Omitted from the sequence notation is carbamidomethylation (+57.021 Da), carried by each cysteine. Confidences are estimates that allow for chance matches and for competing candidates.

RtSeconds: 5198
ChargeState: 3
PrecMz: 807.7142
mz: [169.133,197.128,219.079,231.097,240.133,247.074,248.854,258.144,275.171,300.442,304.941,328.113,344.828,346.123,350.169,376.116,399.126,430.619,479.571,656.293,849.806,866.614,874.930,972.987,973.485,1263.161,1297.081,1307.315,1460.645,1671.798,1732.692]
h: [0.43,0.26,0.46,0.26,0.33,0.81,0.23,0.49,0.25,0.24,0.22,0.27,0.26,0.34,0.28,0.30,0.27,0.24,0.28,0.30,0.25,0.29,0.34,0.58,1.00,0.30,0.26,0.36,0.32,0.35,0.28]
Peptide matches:
1. MDETPVEMTEVTDRANDIVQK	90%
PTMs: none | Explained intensity: 45% | Backbone bonds with an ion: 5 of 20 | Source protein: Exosome complex component RRP45 (EXOSC9, A0A671YY20) | Position in protein: 298-318 | Precursor neutral mass: 2420.121 Da | Order taken from the database: M1-D2, P5-V6, E7-V19, Q20-K21
Assigned peaks: 219.079 is a2; 247.074 is b2; 258.144 is y2-NH3; 275.171 is y2; 328.113 is int DET-H2O; 346.123 is int DET; 376.116 is b3; 874.930 is y15^2; 972.987 is y17^2; 973.485 is y17^2 M+1

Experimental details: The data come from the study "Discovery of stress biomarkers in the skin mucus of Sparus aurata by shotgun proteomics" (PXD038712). Species of origin: Sparus aurata. Proteins were cut into peptides with trypsin. Data were collected on Q Exactive.